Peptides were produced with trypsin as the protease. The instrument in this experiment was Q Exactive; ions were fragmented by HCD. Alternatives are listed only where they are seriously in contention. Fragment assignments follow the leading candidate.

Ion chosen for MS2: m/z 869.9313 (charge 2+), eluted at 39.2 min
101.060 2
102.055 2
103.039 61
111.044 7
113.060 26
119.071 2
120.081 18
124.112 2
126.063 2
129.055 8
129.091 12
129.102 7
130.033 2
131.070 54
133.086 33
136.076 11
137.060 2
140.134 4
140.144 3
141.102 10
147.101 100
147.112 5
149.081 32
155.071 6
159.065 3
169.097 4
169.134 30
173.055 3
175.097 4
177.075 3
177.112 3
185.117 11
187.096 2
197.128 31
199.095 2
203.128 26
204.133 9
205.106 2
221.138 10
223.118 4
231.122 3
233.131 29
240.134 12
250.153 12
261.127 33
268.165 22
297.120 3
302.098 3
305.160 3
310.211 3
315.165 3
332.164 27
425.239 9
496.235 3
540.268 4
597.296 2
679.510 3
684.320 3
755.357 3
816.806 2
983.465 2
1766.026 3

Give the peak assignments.
147.112 y1+ +K | 204.133 y2+ +G | 496.235 y4+ +YE | 597.296 y5+ +T | 684.320 y6+ +S | 755.357 y7+ +A | 983.465 y9+ +DI | 261.127 b2+ +M(ox)I | 332.164 b3+ +A | 129.102 y1-H2O+ | 315.165 y3-H2O+ | 197.128 b2-CH4SO+ | 268.165 b3-CH4SO+ | 233.131 a2+ | 102.055 imm. E | 136.076 imm. Y

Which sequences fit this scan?
M(ox)IAPVLDDIASTYEGK - very strong

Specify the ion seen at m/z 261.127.
At m/z 261.127 the ion is b2+, which denotes the first 2 residues (MI), charge 1+.

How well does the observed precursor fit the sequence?
The m/z should be 869.9320 in theory, so the error is -0.8 ppm.

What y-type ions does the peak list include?
y1, y2, y4, y5, y6, y7 and y9.